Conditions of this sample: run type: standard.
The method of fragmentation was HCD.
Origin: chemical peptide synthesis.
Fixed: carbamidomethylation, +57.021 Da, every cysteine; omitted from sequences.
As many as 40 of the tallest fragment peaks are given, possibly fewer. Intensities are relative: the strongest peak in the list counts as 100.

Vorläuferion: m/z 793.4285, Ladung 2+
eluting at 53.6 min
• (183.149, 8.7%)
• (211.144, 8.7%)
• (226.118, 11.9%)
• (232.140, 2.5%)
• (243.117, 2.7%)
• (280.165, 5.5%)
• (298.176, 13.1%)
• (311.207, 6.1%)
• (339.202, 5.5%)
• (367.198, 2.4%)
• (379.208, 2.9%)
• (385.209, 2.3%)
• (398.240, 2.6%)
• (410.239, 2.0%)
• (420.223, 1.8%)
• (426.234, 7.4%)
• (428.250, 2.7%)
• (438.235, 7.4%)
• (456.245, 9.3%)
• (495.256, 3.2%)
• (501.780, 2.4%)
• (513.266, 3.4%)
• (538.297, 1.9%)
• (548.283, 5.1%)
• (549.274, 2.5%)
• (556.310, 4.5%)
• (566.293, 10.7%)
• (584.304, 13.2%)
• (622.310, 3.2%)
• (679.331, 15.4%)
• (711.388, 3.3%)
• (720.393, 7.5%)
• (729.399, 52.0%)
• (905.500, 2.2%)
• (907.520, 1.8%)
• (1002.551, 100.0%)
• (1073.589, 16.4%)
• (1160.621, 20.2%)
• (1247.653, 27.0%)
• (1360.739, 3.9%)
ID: GAPLSSAPILGGWFGR (99%)
Formula: C74H112N20O19
Calculated mass: 1584.8413 Da
Intensity explained: 92%
Bonds covered: 11 of 15
Neutral mass: 1584.842 Da
Residues the ladder does not order: G1-A2, G12-W13, G15-R16
Marked peaks:
• (183.149, 8.7%) = internal-PL-CO
• (211.144, 8.7%) = internal-PL
• (226.118, 11.9%) = b3
• (232.140, 2.5%) = y2
• (243.117, 2.7%) = ?
• (280.165, 5.5%) = internal-PLS-H2O
• (298.176, 13.1%) = internal-PLS
• (311.207, 6.1%) = a4
• (339.202, 5.5%) = b4
• (367.198, 2.4%) = ?
• (379.208, 2.9%) = y3
• (385.209, 2.3%) = internal-PLSS
• (398.240, 2.6%) = a5
• (410.239, 2.0%) = ?
• (420.223, 1.8%) = ?
• (426.234, 7.4%) = b5
• (428.250, 2.7%) = ?
• (438.235, 7.4%) = ?
• (456.245, 9.3%) = internal-PLSSA
• (495.256, 3.2%) = b6-H2O
• (501.780, 2.4%) = y9 2+
• (513.266, 3.4%) = b6
• (538.297, 1.9%) = ?
• (548.283, 5.1%) = ?
• (549.274, 2.5%) = ?
• (556.310, 4.5%) = a7
• (566.293, 10.7%) = b7-H2O
• (584.304, 13.2%) = b7
• (622.310, 3.2%) = y5
• (679.331, 15.4%) = y6
• (711.388, 3.3%) = ?
• (720.393, 7.5%) = y14-H2O 2+
• (729.399, 52.0%) = y14 2+
• (905.500, 2.2%) = y8
• (907.520, 1.8%) = b10
• (1002.551, 100.0%) = y9
• (1073.589, 16.4%) = y10
• (1160.621, 20.2%) = y11
• (1247.653, 27.0%) = y12
• (1360.739, 3.9%) = y13